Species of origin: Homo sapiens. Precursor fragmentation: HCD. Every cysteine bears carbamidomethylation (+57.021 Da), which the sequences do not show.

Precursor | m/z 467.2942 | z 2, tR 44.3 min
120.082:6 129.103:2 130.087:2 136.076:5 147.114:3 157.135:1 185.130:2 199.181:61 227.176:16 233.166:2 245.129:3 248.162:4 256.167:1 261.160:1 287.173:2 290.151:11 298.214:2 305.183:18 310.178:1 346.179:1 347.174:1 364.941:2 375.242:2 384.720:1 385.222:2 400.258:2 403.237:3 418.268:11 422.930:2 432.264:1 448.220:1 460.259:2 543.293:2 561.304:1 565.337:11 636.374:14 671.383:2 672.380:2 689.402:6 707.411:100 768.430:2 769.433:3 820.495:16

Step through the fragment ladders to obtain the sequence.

With a charge of 2+, the precursor at m/z 467.2942 amounts to 932.574 Da as a neutral molecule.

Reading from the C-terminal end, the y series starts at water plus a proton (19.018):
y1 147.114: +128.096 = K
y2 248.162: +101.048 = T
y3 305.183: +57.021 = G
y4 418.268: +113.085 = L/I
y5 565.337: +147.069 = F
y6 636.374: +71.037 = A
y7 707.411: +71.037 = A
y8 820.495: +113.084 = L/I
Remainder from the last y ion to MH+: 113.09 = L/I

Take a proton (1.007) as the start and read the b series from the N-terminus:
b2 227.176: +226.169 = tentatively L/I + L/I
b3 298.214: +71.038 = A

The peptide comes out as IIAAFIGTK, calculated mass 932.570 Da. Note that the steps do not separate L from I.

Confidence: confident
Explained peaks: y1 (147.114), y2 (248.162), y3 (305.183), y4 (418.268), y5 (565.337), y6 (636.374), y7 (707.411), y8 (820.495), b2 (227.176), b3 (298.214), y1-H2O (129.103), y1-NH3 (130.087), y3-H2O (287.173), y4-H2O (400.258), y6-NH3(2+) (310.178), y7-H2O (689.402), a2 (199.181), IA-CO internal (157.135), IA internal (185.130), FI-CO internal (233.166), IAA internal (256.167), FI internal (261.160), AAF internal (290.151), IAAF internal (403.237), F immonium (120.082)